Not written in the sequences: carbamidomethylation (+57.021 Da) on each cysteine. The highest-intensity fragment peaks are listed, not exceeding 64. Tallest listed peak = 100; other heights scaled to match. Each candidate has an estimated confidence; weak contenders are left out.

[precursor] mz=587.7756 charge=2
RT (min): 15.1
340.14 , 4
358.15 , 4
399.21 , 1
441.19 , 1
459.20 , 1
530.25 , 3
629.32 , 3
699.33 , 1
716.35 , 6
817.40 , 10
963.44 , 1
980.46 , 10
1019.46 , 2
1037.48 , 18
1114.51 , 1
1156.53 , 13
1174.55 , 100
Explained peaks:
mz,ion
340.14,b3-H2O
358.15,b3
399.21,y3
441.19,b4-H2O
459.20,b4
530.25,y4
629.32,y5
699.33,y6-NH3
716.35,y6
817.40,y7
963.44,y8-NH3
980.46,y8
1019.46,y9-H2O
1037.48,y9
1174.55,precursor
Shortlist:
- HGYTSVMSHR [99%]
Formula: C49H75N17O15S
Precursor error: +1.5 ppm
Explained intensity: 92%
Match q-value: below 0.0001
Organism: Caulobacter vibrioides

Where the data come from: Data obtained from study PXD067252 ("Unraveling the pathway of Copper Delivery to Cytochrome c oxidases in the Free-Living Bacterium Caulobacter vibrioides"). The specimen is from Caulobacter vibrioides NA1000. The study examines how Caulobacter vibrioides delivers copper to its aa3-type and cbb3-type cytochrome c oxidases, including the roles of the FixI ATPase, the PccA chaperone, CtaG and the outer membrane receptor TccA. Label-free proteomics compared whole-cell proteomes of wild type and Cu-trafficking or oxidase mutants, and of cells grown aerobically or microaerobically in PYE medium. Experimental condition: strain: NA1000; material: whole cells. Protein digestion was performed with trypsin. MS instrument: timsTOF Pro.